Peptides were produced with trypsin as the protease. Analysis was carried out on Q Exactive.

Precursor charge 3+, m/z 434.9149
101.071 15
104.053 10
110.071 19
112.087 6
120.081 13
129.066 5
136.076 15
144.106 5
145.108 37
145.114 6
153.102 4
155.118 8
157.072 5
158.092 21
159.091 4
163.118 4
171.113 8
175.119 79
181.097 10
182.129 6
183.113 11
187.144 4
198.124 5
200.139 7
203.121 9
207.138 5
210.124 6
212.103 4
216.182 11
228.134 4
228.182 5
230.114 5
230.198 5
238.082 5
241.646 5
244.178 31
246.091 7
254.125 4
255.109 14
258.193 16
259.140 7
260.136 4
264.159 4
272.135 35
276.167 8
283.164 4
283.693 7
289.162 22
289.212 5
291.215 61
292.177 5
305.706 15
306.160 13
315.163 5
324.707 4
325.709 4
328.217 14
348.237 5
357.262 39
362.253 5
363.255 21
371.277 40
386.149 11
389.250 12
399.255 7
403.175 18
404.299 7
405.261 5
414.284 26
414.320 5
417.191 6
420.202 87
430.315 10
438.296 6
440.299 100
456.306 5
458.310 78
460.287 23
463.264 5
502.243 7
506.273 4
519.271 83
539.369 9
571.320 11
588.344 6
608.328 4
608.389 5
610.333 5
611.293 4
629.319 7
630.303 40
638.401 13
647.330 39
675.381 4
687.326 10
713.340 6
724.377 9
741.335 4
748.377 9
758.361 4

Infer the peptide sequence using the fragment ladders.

A precursor at m/z 434.9149 with charge 3+ means a neutral mass of 1301.723 Da.

Reading the y ions from the C-terminus, with water plus a proton (19.018) as the start:
y1 175.119: +156.101 = R
y2 289.162: +114.043 = N
y3 420.202: +131.040 = M
y4 519.271: +99.069 = V
y5 647.330: +128.059 = Q
y6 748.377: +101.047 = T
Gap between the last y ion and the whole peptide (MH+): 554.35 = a stretch that the mass alone does not identify

From the N-terminus, the b series, with one proton (1.007) as its origin:
b1 244.178: +243.171 = V with the terminal +144.10
b2 357.262: +113.084 = L/I
b3 458.310: +101.048 = T

From b 458.310, y 748.377 and the neutral mass: 97.05 = P

This spectrum was matched to [+144.1021]-VLTPTQVMNR, which has a computed mass of 1301.725 Da. Caveat: nothing in these steps tells L from I.

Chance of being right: 99%
Fragment ions: 101.07: imm(Q); 104.05: imm(M); 112.09: imm(R-NH3); 145.11: intact tag; 158.09: y1-NH3; 175.12: y1; 200.14: QV-CO internal; 212.10: TQ-H2O internal; 216.18: a1; 228.13: QV internal; 230.11: TQ internal; 244.18: b1; 246.09: MN internal; 260.14: y4^2; 272.14: y2-NH3; 289.16: y2; 357.26: b2; 403.18: y3-NH3; 420.20: y3; 430.32: a3; 440.30: b3-H2O; 458.31: b3; 502.24: y4-NH3; 519.27: y4; 630.30: y5-NH3; 638.40: b5-H2O; 647.33: y5; 748.38: y6